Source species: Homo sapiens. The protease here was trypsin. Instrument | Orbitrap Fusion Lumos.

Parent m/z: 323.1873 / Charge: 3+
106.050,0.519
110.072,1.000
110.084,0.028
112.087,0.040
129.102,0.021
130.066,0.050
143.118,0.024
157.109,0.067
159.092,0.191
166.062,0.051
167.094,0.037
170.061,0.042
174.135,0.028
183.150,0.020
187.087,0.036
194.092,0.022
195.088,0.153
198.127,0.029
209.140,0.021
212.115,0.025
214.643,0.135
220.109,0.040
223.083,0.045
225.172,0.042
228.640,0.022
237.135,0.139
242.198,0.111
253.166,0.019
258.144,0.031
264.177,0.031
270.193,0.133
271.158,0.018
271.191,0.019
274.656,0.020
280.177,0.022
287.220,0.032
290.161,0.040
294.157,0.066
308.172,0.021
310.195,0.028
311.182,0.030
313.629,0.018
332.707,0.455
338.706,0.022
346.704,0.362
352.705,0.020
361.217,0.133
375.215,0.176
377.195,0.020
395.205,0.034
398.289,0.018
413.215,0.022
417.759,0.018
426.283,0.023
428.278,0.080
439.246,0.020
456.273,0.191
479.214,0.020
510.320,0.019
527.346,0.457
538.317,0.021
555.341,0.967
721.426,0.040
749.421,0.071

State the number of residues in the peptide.
Its length is 8 residues.

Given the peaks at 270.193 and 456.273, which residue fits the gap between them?
For a gap of 186.080, the match is tryptophan (W), with residue mass 186.079.

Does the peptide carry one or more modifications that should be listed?
Nope.

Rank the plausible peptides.
* RLWVHGLS (0.99)

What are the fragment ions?
106.050 y1, 110.072 immonium H, 112.087 immonium R-NH3, 159.092 immonium W, 167.094 int. HG-CO, 195.088 int. HG, 209.140 int. VH-CO, 228.640 b3++, 237.135 int. VH, 242.198 a2, 253.166 b2-NH3, 258.144 y3-H2O, 270.193 b2, 294.157 int. VHG, 308.172 int. HGL, 346.704 b5++, 375.215 b6++, 395.205 y4-H2O, 413.215 y4, 428.278 a3, 439.246 b3-NH3, 456.273 b3, 527.346 a4, 538.317 b4-NH3, 555.341 b4, 721.426 a6, 749.421 b6

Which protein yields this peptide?
Semenogelin-2 (SEMG2, Q02383), residues 165 to 172 (shared; other genes: 1).

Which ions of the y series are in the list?
y1 and y4.

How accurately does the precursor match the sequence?
That is an error of +0.1 ppm, since the calculated m/z is 323.1873.